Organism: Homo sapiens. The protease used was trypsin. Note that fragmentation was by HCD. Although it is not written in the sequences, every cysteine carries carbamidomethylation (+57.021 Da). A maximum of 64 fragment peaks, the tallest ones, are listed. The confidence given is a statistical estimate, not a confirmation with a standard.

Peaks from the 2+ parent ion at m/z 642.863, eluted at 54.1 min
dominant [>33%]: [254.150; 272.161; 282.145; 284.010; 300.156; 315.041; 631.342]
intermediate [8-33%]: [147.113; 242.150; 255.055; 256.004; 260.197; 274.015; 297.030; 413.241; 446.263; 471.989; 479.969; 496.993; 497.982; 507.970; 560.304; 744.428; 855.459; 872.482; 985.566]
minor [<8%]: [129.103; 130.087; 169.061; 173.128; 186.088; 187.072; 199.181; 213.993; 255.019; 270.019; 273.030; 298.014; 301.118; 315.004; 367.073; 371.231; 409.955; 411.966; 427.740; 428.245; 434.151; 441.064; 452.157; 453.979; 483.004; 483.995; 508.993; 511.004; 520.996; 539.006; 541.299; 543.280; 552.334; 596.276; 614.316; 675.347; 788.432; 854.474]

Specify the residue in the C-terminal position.
K, that is, lysine.

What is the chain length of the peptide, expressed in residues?
12 residues in total.

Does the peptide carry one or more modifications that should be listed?
Yes. Modification entry: acetylation on the N-terminus.

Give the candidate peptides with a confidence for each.
(+42.01)-GSIIQLANGELK (prob. 99%)

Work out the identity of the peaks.
300.156 b3, 282.145 b3-18, 631.342 y6, 272.161 a3, 744.428 y7, 413.241 b4, 855.459 y8-17, 260.197 y2, 985.566 y9, 446.263 y4, 560.304 y5, 872.482 y8, 242.150 int(IQ), 147.113 y1, 130.087 y1-17, 129.103 y1-18, 854.474 y8-18, 427.740 y8-18^2+, 187.072 b2, 169.061 b2-18, 371.231 y3-18, 543.280 y5-17, 614.316 y6-17, 541.299 b5, 186.088 int(AN), 301.118 int(NGE)

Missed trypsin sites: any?
The peptide contains none.

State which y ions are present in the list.
y1, y2, y4, y5, y6, y7, y8 and y9.

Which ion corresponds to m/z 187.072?
The ion b2 gives the peak at m/z 187.072; it corresponds to the first 2 residues (GS), charge 1+.

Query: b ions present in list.
b2, b3, b4 and b5.